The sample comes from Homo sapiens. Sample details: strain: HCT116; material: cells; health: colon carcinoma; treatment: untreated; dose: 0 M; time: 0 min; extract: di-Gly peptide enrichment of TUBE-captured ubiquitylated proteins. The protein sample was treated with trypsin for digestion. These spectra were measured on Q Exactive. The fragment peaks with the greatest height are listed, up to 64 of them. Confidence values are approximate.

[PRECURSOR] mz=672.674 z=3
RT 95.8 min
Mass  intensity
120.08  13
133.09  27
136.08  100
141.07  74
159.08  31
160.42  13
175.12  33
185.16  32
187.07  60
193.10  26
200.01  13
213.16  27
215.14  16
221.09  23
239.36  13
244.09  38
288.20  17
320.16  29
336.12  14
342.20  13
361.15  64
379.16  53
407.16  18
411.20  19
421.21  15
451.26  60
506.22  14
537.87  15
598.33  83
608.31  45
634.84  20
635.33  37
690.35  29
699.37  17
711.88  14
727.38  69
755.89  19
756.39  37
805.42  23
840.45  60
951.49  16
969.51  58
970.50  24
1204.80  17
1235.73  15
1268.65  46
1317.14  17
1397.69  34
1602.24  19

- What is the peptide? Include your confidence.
  ADGYVLEGK(+114.04)ELEFYLR
Confidence in the match: 99%
Not ruled out: none

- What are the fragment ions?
  120.08 → F immonium
136.08 → Y immonium
159.08 → a2
175.12 → y1
185.16 → int(VL-CO)
187.07 → b2
193.10 → int(GY-CO)
213.16 → int(VL)
221.09 → int(GY)
244.09 → b3
288.20 → y2
320.16 → int(GYV)
336.12 → int(DGY)
379.16 → a4
407.16 → b4
451.26 → y3
506.22 → b5
598.33 → y4
634.84 → y9²⁺
690.35 → y10-H2O²⁺
727.38 → y5
755.89 → y11²⁺
805.42 → y12²⁺
840.45 → y6
951.49 → y7-H2O
969.51 → y7
1268.65 → y9
1397.69 → y10

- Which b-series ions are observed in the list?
  b2, b3, b4 and b5.

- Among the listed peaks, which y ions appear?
  y1, y2, y3, y4, y5, y6, y7, y9, y10, y11 and y12.

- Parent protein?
  Small ribosomal subunit protein eS8 (RPS8, P62241), residues 185 to 200.